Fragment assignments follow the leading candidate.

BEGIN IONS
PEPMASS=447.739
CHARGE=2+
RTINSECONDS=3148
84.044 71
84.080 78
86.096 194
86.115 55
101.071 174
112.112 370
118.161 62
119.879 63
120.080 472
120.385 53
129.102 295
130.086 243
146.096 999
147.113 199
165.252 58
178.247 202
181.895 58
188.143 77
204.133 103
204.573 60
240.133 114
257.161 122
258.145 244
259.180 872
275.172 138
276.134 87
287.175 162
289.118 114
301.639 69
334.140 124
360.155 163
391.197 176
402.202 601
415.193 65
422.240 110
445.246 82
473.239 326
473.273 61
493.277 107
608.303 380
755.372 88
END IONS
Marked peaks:
y1 147.113
y2 275.172
y3 422.240
y4 493.277
y5 608.303
y6 755.372
b2 287.175
b3 402.202
b4 473.239
y1-H2O 129.102
y1-NH3 130.086
y2-H2O 257.161
y2-NH3 258.145
a1 112.112
a2 259.180
a4 445.246
internal FQ 276.134
internal FDA 334.140
Imm-Q-NH3 84.044
Imm-K-NH3 84.080
Imm-L/I 86.096
Imm-Q 101.071
Imm-F 120.080
Top hit: (+26)-IFDAFQK (90%)
Intensity explained: 68%
Backbone bonds with an ion: 6 of 6
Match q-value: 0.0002
Residues the ladder does not order: none

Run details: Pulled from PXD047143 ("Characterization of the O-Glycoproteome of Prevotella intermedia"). The sample under study is from Prevotella intermedia ATCC 25611 = DSM 20706. Recorded for this sample: strain: ATCC 25611. The protease here was trypsin. MS instrument: Orbitrap Fusion Lumos.